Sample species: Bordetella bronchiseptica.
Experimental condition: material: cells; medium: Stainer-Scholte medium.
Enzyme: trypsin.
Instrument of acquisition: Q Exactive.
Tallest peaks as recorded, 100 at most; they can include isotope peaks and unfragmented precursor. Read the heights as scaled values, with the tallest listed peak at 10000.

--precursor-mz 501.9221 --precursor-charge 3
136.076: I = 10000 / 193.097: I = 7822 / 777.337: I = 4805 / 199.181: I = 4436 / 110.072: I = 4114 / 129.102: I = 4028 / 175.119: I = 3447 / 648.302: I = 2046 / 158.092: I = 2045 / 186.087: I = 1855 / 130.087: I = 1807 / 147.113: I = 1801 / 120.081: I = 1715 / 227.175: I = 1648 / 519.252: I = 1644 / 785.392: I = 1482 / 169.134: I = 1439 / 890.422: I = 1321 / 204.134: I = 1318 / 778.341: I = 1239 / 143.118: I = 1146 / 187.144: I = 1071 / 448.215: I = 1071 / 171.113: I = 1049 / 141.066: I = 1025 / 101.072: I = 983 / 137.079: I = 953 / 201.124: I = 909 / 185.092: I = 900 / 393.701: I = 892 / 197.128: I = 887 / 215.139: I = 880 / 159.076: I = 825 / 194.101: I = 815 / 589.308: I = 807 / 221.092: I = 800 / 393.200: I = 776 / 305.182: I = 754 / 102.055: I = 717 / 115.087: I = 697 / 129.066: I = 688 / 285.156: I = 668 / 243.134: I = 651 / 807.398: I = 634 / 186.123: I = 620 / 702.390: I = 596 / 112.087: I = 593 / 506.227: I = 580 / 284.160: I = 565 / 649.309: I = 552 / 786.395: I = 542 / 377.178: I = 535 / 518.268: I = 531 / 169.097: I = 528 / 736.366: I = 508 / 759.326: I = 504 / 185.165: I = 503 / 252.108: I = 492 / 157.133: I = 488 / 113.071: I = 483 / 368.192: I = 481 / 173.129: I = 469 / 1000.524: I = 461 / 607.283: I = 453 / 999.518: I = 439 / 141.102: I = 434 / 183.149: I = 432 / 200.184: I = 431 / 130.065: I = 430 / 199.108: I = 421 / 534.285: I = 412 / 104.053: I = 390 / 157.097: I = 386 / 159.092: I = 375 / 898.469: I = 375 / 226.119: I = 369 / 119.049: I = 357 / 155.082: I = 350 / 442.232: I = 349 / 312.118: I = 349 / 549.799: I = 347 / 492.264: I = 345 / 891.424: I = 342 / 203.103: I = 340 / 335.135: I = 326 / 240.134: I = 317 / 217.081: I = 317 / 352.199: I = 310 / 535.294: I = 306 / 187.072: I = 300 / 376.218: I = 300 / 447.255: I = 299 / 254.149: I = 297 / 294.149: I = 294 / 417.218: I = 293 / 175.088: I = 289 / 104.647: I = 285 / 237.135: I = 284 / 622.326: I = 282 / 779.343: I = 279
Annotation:
Imm-H: 110.072
y1-18: 129.102
y1-17: 130.087
Imm-Y: 136.076
Imm-Y isotope: 137.079
y1: 147.113
y2-18: 186.123
a2: 193.097
a2 isotope: 194.101
y2: 204.134
b2: 221.092
internal-NAV: 285.156
y3: 305.182
b3: 335.135
internal-TIH: 352.199
y4: 376.218
y8(2+): 393.200
y5: 447.255
y6: 534.285
y6 isotope: 535.294
y11(2+): 549.799
y8: 785.392
y8 isotope: 786.395
y9: 898.469
y10: 999.518
y10 isotope: 1000.524
Proposed sequence: GYNAVTIHNSAATGK (confident)
Calculated mass: 1502.7478 Da
Precursor error: -2.2 ppm
Share of listed intensity explained: 40%
Backbone bonds with an ion: 12 of 14
Protein match: Oligopeptide ABC transporter, oligopeptide-binding protein (L490_5081, A0ABR4RFT0)
Taxon: Bordetella bronchiseptica
Observed mass: 1502.744 Da